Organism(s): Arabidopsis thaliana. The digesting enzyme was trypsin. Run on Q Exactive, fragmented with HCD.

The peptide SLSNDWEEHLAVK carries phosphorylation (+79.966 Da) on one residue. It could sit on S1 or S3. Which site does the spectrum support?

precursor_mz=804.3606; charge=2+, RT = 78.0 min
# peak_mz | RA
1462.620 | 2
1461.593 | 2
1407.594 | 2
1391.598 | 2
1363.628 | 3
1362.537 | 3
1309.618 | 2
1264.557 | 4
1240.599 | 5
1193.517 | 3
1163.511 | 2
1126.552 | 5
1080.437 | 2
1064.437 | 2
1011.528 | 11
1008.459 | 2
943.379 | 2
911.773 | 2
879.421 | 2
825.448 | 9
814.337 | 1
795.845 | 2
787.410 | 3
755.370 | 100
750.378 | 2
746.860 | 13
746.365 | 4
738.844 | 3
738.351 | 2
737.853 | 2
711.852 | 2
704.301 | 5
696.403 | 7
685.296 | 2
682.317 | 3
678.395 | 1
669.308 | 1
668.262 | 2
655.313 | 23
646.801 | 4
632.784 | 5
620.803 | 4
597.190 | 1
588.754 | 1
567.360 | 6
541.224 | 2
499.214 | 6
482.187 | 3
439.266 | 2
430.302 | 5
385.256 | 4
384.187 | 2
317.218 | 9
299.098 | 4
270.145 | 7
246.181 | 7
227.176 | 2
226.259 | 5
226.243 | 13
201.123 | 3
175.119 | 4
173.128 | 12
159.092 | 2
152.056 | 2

Looking at b2 at 201.123, y11++ at 704.301 and y11 at 1407.594, the match is with S3, not with S1. S3 bears the modification, and the peptide is SLS(ph)NDWEEHLAVK.

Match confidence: confident, 99%
Labelled peaks: 755.37 precursor-H3PO4++, 655.31 y11-H3PO4++, 173.13 a2, 1011.53 y8, 317.22 y3, 825.45 y7, 246.18 y2, 270.15 b3-H3PO4, 696.40 y6, 567.36 y5, 499.21 b5-H3PO4, 704.30 y11++, 1240.60 y10, 1126.55 y9, 430.30 y4, 632.78 b11-H3PO4++, 620.80 y10++, 1264.56 b11-H3PO4, 201.12 b2, 1193.52 b10-H3PO4, 1363.63 b12-H3PO4, 1362.54 b11, 682.32 b12-H3PO4++, 384.19 b4-H3PO4, 711.85 y12-H3PO4++, 1080.44 b9-H3PO4, 1407.59 y11, 685.30 b6-H3PO4, 1309.62 y11-H3PO4, 1461.59 b12, 795.85 precursor-NH3++, 943.38 b8-H3PO4, 159.09 immonium W, 678.40 y6-H2O, 597.19 b5, 814.34 b7-H3PO4